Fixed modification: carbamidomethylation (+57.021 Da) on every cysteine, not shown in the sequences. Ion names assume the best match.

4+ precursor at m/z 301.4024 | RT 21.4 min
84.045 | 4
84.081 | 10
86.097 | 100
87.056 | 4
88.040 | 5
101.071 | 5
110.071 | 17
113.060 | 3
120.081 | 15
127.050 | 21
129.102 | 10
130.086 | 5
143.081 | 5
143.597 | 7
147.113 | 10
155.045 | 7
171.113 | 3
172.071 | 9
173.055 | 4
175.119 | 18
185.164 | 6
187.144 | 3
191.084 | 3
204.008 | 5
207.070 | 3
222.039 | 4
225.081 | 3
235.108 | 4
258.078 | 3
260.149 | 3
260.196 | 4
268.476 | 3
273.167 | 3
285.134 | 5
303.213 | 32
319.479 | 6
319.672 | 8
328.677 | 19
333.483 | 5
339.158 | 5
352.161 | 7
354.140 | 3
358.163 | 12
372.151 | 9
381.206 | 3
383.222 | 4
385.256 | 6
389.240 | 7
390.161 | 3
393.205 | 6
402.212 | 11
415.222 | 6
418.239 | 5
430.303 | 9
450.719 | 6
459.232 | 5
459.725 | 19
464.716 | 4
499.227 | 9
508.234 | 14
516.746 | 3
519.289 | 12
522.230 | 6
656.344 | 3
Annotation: 175.12 -> y1 +R, 303.21 -> y2 +K, 418.24 -> y3 +N[+0.9840], 519.29 -> y4 +T, 260.15 -> y4^2, 656.34 -> y5 +H, 328.68 -> y5^2, 402.21 -> y6^2 +F, 268.48 -> y6^3, 459.73 -> y7^2 +D, 516.75 -> y8^2 +N, 171.11 -> b2 +LG, 143.60 -> y2-NH3^2, 319.67 -> y5-H2O^2, 393.21 -> y6-H2O^2, 450.72 -> y7-H2O^2, 508.23 -> y8-NH3^2, 172.07 -> GN internal, 285.13 -> FH internal, 354.14 -> HTN[+0.9840] internal, 84.08 -> immonium K-NH3, 86.10 -> immonium L/I, 87.06 -> immonium N, 88.04 -> immonium D, 110.07 -> immonium H, 120.08 -> immonium F
Peptide: LGNDFHTN[+0.9840]KR
Conf.: almost certain, 99%
Modifications: deamidation on N8
Calculated mass: 1201.5840 Da
Backbone bonds with an ion: 8 of 9
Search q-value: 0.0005
Organism: Homo sapiens

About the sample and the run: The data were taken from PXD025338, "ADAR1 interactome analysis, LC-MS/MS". The sample analysed here came from Homo sapiens. The digesting enzyme was trypsin. The mass spectrometer used was Q Exactive, with HCD as the fragmentation method.